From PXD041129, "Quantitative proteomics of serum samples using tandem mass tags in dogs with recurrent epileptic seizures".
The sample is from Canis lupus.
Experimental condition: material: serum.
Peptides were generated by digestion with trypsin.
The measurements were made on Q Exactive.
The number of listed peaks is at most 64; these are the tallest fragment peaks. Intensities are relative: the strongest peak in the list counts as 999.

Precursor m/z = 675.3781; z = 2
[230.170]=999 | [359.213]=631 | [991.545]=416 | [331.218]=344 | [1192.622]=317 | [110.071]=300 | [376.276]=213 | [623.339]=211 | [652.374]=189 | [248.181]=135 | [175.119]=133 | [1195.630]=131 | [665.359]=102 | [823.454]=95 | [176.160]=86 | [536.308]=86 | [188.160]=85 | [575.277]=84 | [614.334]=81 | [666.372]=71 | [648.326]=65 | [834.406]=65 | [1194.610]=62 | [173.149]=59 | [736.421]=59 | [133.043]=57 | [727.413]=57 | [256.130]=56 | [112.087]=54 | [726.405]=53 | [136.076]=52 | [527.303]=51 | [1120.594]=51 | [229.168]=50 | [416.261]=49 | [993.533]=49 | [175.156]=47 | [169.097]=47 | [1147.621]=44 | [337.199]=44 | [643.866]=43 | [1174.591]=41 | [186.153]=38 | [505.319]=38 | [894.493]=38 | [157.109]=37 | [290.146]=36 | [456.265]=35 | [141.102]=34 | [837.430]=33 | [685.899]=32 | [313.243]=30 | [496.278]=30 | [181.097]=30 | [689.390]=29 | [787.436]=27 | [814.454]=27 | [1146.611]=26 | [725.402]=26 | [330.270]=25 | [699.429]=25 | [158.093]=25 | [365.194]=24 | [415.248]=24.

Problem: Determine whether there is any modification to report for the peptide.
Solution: Yes, the peptide is modified: a TMT 6/10/11-plex tag on the N-terminus, carbamidomethylation on C7 and a TMT 6/10/11-plex tag on K8.

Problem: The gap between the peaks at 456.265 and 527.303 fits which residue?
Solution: For a gap of 71.038, the match is alanine (A), with residue mass 71.037.

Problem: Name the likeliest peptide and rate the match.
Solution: [+229.1629]-EPASISC[+57.0215]K[+229.1629], 0.99

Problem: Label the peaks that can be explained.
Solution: 133.043 -> imm(C(cam)), 230.170 -> cleaved tag, 256.130 -> int(PAS), 331.218 -> a1, 359.213 -> b1, 376.276 -> y1, 456.265 -> b2, 496.278 -> y7++, 527.303 -> b3, 536.308 -> y2, 614.334 -> b4, 623.339 -> y3, 666.372 -> parent-H2O++, 699.429 -> a5, 727.413 -> b5, 736.421 -> y4, 814.454 -> b6, 823.454 -> y5, 894.493 -> y6, 991.545 -> y7

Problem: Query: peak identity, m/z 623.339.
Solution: The ion y3 gives the peak at m/z 623.339; it corresponds to the last 3 residues (SCK), charge 1+.

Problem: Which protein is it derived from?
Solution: Ig-like domain-containing protein (A0A8C0SNT6), residues 17 to 24 (shared; other genes: 3).

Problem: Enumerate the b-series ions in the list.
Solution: b1, b2, b3, b4, b5 and b6.